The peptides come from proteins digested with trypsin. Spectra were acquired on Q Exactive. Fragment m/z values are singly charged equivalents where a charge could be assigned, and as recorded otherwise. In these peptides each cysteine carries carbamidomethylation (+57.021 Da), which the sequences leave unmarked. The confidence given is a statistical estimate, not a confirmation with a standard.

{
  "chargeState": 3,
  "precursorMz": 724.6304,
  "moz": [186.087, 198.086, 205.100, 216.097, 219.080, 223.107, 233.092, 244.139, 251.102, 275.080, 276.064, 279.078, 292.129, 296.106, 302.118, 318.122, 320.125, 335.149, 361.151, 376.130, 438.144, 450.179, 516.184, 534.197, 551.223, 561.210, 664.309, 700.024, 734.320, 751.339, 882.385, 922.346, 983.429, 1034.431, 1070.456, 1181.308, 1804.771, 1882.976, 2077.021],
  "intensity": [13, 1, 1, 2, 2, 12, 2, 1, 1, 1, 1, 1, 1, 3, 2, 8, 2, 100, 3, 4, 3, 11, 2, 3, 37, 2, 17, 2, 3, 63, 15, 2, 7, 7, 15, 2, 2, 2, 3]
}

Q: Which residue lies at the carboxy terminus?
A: Arginine, R.

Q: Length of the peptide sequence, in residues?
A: Its length is 18 residues.

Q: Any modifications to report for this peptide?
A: None to report.

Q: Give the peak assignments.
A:
y2	335.149
y3	450.179
y4	551.223
y5	664.309
y6	751.339
y7	882.385
y8	983.429
y9	1070.456
b2	186.087
b5	561.210
y2-NH3	318.122
y4-NH3	534.197
y6-NH3	734.320
b8-NH3	922.346
internal-TN-H2O	198.086
internal-TN	216.097
internal-MS	219.080
internal-SY-CO	223.107
internal-SY-H2O	233.092
internal-SY	251.102
internal-NC	275.080
internal-DC	276.064
internal-YQ	292.129
internal-STM-H2O	302.118
internal-STM	320.125
internal-TNC	376.130
internal-NCY	438.144

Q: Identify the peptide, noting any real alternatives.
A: GQTNCYQSYSTMSITDCR, 99%

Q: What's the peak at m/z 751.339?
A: Peak m/z 751.339 -> y6: the last 6 residues (SITDCR), charge 1+.

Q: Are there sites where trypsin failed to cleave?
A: No site was missed.

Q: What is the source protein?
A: Ribonuclease pancreatic (RNASE1, P61823, Bos taurus), residues 94 to 111.